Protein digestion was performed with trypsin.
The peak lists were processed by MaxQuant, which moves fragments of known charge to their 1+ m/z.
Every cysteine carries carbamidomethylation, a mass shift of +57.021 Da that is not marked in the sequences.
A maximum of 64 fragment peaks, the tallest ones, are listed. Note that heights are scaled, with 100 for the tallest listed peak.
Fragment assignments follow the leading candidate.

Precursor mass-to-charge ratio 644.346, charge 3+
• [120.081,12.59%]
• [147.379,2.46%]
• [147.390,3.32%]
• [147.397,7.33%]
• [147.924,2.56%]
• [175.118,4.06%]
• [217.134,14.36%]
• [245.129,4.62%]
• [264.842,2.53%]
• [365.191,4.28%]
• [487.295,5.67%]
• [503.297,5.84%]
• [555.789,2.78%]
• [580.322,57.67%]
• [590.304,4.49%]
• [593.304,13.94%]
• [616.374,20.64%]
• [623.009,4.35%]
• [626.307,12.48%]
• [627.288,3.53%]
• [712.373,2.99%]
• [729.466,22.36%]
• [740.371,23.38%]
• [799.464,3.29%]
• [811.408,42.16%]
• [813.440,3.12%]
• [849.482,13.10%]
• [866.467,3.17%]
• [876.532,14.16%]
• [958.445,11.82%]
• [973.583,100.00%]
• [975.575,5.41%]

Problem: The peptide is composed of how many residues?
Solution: The peptide has 16 residues.

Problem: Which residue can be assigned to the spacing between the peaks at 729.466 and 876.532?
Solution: The residue matching the gap of 147.066 is phenylalanine (F), residue mass 147.068.

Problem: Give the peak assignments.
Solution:
- y1, 175.118
- y4, 503.297
- y5, 616.374
- y6, 729.466
- y7, 876.532
- y8, 973.583
- y8^2, 487.295
- b3, 365.191
- b5, 593.304
- b6, 740.371
- b7, 811.408
- b8, 958.445
- a6, 712.373
- precursor-CH4SO^3, 623.009
- internal-PF-CO, 217.134
- internal-PF, 245.129
- imm F, 120.081

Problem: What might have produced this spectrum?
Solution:
#1 HNIIDFAM(+15.99)PFLIQTVR (0.99)

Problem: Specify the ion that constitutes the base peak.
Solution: It is y8 at m/z 973.583: the last 8 residues (PFLIQTVR), charge 1+.